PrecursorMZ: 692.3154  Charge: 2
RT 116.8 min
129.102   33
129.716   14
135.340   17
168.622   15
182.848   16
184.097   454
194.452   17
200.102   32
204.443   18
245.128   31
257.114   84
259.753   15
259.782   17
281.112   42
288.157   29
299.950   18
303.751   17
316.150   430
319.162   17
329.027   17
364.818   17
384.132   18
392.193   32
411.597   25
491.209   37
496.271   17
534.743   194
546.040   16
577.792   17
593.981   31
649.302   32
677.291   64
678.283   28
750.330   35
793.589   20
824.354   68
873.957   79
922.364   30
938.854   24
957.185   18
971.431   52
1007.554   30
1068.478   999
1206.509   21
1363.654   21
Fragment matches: y3 +GDK 319.16, y5 +GD 491.21, y6 +W 677.29, y7 +F 824.35, y8 +F 971.43, y9 +P 1068.48, y9^2 534.74, b2 +SK[+100.0160] 316.15, y1-18 129.10, a2 288.16, internal-PF 245.13, internal-PFFWGD 750.33
Peptide: SK[+100.0160]PFFWGDGDK
Match probability: 99%
Alternatives: none close
Bond coverage: 6 of 10; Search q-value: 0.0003; Source protein: Cytochrome c oxidase subunit 13, mitochondrial (COX13, P32799); Protein positions: 103-113; Species: Saccharomyces cerevisiae; Stretches of unproven order: S1-K2, G7-D8, G9-K11

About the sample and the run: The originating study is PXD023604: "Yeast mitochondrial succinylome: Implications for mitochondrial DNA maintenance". Organism(s): Saccharomyces cerevisiae. Experimental condition: material: mitochondria (mitoplasts); genotype: wild type; extract: anti-succinyllysine enrichment. The proteins had been digested by trypsin. Instrument used: LTQ Orbitrap Elite. Fragmentation used: HCD.